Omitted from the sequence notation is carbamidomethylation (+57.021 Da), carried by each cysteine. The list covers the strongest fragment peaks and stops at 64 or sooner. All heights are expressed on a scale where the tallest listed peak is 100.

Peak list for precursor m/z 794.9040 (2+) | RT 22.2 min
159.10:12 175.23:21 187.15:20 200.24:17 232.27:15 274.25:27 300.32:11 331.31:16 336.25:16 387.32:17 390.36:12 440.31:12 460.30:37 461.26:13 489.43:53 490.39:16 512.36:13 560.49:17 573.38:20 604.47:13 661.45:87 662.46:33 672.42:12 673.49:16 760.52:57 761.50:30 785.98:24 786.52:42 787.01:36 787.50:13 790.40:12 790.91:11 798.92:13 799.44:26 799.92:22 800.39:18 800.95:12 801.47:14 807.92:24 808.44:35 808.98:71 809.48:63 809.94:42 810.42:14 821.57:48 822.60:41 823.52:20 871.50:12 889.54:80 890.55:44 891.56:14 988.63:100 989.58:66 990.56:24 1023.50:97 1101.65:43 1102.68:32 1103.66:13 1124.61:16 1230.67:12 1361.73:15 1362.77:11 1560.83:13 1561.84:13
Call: QVNDACDILGIKDK, probability 90%
PTMs: only the fixed ones
Chemical formula: C66H113N19O24S
Calculated mass: 1587.7927 Da
Share of listed intensity explained: 10%
Backbone bonds with an ion: 5 of 13
Protein match: Glutamate dehydrogenase (Nmar_1312, A9A2G9)
Location: 13-26
Protein's organism: Nitrosopumilus maritimus
Measured neutral mass: 1587.793 Da
Matched peaks:
  786.52 y_7+
  785.98 parent-H2O++
  200.24 a_2+
  560.49 y_5+
  673.49 y_6+
  1361.73 y_12+
  440.31 b_4-NH3+
  1230.67 y_11-NH3+
  390.36 y_3+
  1362.77 y_12+ 13C

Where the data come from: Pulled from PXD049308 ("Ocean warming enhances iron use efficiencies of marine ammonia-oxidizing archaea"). The biological material was derived from Nitrosopumilus maritimus SCM1. Recorded for this sample: strain: SCM1; material: whole cells; medium: trace metal clean medium with 1 mM ammonia. Cleavage enzyme: trypsin. The measurements were made on Orbitrap Fusion. Fragment m/z values are accurate only to about 0.5.